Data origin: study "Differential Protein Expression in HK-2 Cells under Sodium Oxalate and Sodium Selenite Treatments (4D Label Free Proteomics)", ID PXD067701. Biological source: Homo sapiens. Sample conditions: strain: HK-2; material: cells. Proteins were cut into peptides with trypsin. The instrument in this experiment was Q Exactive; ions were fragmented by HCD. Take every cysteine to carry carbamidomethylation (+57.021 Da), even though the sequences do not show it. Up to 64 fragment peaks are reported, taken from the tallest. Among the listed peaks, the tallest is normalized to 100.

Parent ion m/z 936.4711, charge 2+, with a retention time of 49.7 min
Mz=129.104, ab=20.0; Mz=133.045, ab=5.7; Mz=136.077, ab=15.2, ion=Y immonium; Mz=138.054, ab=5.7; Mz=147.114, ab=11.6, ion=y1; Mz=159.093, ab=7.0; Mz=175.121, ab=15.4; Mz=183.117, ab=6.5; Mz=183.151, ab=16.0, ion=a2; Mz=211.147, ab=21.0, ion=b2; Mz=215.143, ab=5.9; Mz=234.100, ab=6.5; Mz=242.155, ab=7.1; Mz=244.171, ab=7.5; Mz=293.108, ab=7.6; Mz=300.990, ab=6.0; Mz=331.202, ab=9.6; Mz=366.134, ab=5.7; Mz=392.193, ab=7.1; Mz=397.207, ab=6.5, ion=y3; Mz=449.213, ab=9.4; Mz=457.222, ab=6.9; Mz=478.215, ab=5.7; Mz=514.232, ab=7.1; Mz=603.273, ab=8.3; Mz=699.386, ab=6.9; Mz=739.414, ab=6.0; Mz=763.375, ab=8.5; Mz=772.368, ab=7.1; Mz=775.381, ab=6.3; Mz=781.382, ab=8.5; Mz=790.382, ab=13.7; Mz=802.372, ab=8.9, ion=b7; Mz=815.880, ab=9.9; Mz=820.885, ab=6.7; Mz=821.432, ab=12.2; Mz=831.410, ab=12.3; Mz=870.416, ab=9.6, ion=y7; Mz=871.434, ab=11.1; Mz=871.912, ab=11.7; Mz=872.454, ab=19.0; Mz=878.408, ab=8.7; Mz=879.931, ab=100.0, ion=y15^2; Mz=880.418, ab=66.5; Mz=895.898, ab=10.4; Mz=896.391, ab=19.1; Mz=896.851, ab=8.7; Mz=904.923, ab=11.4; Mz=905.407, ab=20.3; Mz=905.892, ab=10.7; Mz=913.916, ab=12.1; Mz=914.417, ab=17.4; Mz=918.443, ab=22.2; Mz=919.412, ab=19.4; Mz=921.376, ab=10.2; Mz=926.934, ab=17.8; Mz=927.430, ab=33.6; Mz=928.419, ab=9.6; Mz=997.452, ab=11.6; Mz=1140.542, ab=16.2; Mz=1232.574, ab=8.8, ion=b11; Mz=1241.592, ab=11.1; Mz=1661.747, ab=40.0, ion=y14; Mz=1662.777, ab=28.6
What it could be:
- IPPSEMFLSETDKYSK (prob. 0.90)
Elemental formula: C84H130N18O28S
Theoretical neutral mass: 1870.9023 Da
Error: +13.6 ppm
Explained intensity: 26%
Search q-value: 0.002
From protein: Cysteine--tRNA ligase, cytoplasmic (CARS1, P49589)
Location: 685-700
Protein's organism: Homo sapiens
Neutral mass: 1870.928 Da